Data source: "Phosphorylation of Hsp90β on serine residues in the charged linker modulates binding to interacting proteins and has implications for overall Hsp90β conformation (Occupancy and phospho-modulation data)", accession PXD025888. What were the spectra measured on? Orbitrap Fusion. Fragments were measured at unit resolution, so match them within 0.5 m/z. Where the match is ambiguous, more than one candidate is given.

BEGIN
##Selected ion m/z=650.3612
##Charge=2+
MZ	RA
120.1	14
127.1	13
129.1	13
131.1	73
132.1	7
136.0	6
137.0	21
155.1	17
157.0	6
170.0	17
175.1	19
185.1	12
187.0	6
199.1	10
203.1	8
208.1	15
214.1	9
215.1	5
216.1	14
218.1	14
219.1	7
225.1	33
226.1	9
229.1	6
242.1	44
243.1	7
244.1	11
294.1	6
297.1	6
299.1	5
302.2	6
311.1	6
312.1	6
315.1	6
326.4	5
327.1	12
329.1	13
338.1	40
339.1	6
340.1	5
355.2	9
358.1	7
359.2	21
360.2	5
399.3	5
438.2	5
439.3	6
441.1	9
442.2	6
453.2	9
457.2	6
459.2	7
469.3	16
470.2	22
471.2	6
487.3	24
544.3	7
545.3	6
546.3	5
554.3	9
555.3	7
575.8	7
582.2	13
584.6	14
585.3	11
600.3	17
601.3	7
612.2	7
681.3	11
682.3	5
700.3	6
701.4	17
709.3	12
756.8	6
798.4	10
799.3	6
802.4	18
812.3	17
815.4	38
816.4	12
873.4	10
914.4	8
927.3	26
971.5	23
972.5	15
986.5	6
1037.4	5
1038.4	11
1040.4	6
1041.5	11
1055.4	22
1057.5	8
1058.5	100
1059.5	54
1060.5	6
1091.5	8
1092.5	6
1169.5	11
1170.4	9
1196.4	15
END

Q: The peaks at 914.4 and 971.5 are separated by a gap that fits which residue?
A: The spacing comes out at 57.1. That corresponds to glycine (G), residue mass 57.0.

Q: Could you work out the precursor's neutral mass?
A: 1298.708 Da; that is (m/z − 1.00728) times 2.

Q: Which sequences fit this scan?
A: LQSGVNTLQGFK(+8.01) (prob. 99%)

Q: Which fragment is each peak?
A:
| m/z | ion |
|---|---|
| 155.1 | y1 |
| 302.2 | y2 |
| 359.2 | y3 |
| 487.3 | y4 |
| 600.3 | y5 |
| 701.4 | y6 |
| 815.4 | y7 |
| 914.4 | y8 |
| 971.5 | y9 |
| 1058.5 | y10 |
| 242.1 | b2 |
| 329.1 | b3 |
| 700.3 | b7 |
| 137.0 | y1-H2O |
| 469.3 | y4-H2O |
| 470.2 | y4-NH3 |
| 798.4 | y7-NH3 |
| 1040.4 | y10-H2O |
| 1041.5 | y10-NH3 |
| 225.1 | b2-NH3 |
| 311.1 | b3-H2O |
| 214.1 | a2 |
| 358.1 | a4 |
| 457.2 | a5 |
| 582.2 | b6-NH3 or y5-H2O |
| 120.1 | imm(F) |
| 360.2 | y3 isotope |
| 471.2 | y4-NH3 isotope |
| 601.3 | y5 isotope |
| 799.3 | y7-NH3 isotope |
| 816.4 | y7 isotope |
| 972.5 | y9 isotope |
| 1059.5 | y10 isotope |